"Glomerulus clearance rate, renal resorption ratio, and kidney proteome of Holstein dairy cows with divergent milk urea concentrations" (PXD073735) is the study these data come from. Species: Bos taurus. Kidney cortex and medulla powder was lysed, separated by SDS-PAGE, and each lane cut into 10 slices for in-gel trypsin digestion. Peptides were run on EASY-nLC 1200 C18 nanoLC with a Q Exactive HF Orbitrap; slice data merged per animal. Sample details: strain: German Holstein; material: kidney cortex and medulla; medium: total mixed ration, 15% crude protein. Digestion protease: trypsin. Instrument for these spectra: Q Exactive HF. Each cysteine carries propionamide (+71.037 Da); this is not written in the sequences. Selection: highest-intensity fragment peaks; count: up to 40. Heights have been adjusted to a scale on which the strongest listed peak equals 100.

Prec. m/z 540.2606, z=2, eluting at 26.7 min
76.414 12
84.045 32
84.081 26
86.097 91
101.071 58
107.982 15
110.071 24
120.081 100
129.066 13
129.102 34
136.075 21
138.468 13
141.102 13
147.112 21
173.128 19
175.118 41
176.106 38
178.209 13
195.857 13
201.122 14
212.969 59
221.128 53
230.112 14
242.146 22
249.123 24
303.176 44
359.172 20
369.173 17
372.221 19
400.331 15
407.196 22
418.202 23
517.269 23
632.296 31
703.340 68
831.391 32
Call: FTQADVDAGR [99%]
Modifications: none; Elemental formula: C45H70N14O17; Precursor mass error: +2.1 ppm; Share of listed intensity explained: 55%; Measured neutral mass: 1078.507 Da; Stretches of unproven order: F1-T2, A8-G9
Labelled peaks:
y1 175.118
y3 303.176
y4 418.202
y5 517.269
y6 632.296
y7 703.340
y8 831.391
b2 249.123
y8-H2O++ 407.196
b3-H2O 359.172
a2 221.128
int. AG 129.066
int. TQ 230.112
immonium Q-NH3 84.045
immonium Q 101.071
immonium F 120.081